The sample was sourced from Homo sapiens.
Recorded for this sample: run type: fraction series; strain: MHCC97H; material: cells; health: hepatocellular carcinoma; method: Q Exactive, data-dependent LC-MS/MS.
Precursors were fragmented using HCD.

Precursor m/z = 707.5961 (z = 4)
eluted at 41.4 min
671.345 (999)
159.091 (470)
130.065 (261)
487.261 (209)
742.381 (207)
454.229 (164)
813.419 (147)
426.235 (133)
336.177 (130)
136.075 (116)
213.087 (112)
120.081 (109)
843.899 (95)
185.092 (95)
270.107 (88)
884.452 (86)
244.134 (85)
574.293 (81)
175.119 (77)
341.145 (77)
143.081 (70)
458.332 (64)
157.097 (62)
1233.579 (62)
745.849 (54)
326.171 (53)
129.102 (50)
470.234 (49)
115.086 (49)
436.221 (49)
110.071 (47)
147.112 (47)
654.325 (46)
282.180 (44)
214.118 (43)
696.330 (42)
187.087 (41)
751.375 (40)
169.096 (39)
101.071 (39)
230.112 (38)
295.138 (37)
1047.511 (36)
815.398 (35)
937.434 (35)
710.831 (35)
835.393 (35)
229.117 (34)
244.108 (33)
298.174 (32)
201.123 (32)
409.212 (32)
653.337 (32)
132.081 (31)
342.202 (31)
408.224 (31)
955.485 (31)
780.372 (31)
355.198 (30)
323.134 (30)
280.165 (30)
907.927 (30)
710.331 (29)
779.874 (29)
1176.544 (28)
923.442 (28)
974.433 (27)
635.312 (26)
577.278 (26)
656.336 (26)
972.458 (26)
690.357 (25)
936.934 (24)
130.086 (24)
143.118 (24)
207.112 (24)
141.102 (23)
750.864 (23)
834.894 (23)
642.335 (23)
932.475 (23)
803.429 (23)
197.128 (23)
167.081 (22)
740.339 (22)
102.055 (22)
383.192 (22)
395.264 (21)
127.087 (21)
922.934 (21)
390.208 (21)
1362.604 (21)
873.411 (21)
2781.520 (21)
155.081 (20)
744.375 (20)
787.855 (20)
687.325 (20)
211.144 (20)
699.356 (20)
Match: AGPDLPSLPSHALEDEGWAAAAPSPGSAR
Reliability: secure
PTMs: none | Calculated mass: 2826.3573 Da | Bonds covered: 13 of 28 | From protein: Cdc42 effector protein 4 (CDC42EP4, Q9H3Q1) | Protein positions: 269-297 | Measured neutral mass: 2826.355 Da | Residues whose order the peaks leave open: A1-D4, P6-D15, E16-G17, G26-A28
Peak identities: 101.071 [a2], 102.055 [immonium E], 110.071 [immonium H], 115.086 [internal AA-CO], 127.087 [internal GP-CO], 141.102 [internal AP-CO], 143.081 [internal AA], 155.081 [internal GP], 157.097 [internal PS-CO], 159.091 [immonium W], 167.081 [internal PS-H2O], 169.096 [internal AP], 175.119 [y1], 185.092 [internal PS], 201.123 [internal SL], 211.144 [internal LP], 213.087 [internal PD], 214.118 [internal AAA], 229.117 [internal DL], 244.108 [internal GW], 244.134 [y5²⁺], 270.107 [internal GPD], 280.165 [internal LPS-H2O], 298.174 [internal LPS], 323.134 [b4-H2O], 326.171 [internal PDL], 336.177 [y7²⁺], 341.145 [b4], 383.192 [internal GPDL], 390.208 [y4], 426.235 [a5], 436.221 [b5-H2O], 454.229 [b5], 470.234 [y5-NH3], 487.261 [y5], 574.293 [y6], 635.312 [internal PSHALE], 653.337 [y7-H2O], 654.325 [y7-NH3], 671.345 [y7], 742.381 [y8], 750.864 [b15²⁺], 813.419 [y9], 834.894 [b17-H2O²⁺], 835.393 [b17-H2O²⁺+i], 843.899 [b17²⁺], 884.452 [y10], 936.934 [b18²⁺], 937.434 [b18²⁺+i], 955.485 [y11], 972.458 [b19²⁺]